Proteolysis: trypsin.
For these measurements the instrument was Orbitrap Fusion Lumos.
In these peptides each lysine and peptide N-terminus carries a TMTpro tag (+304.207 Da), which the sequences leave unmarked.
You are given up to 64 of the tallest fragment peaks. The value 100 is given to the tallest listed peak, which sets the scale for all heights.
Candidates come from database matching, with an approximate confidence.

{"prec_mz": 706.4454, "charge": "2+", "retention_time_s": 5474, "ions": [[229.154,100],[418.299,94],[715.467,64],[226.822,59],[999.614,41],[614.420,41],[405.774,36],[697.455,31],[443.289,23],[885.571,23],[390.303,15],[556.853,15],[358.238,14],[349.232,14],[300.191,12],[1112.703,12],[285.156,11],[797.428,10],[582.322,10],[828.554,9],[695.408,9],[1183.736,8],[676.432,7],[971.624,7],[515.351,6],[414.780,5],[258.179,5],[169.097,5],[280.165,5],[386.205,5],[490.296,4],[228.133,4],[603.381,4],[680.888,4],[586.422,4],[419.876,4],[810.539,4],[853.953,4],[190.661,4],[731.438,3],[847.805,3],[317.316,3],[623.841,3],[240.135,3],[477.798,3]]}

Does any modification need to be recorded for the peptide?
No, nothing to report.

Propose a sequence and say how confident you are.
IPVTLGNIAPL
Conf.: secure, 99%
Other contenders: none found

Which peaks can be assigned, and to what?
y2	229.154
y3	300.191
b1	418.299
b2	515.351
b3	614.420
b4	715.467
b5	828.554
b6	885.571
b7	999.614
b8	1112.703
b9	1183.736
b4-H2O	697.455
b5-H2O	810.539
a1	390.303
a3	586.422
a7	971.624
int. AP	169.097
int. NI	228.133
int. LGN	285.156
int. TLGN	386.205
int. PVTLGN	582.322

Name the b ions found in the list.
b1, b2, b3, b4, b5, b6, b7, b8 and b9.

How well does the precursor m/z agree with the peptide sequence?
Calc. m/z 706.4458, error -0.6 ppm.

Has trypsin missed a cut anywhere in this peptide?
No.

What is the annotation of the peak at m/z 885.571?
You are looking at b6 at m/z 885.571, which corresponds to the first 6 residues (IPVTLG), charge 1+.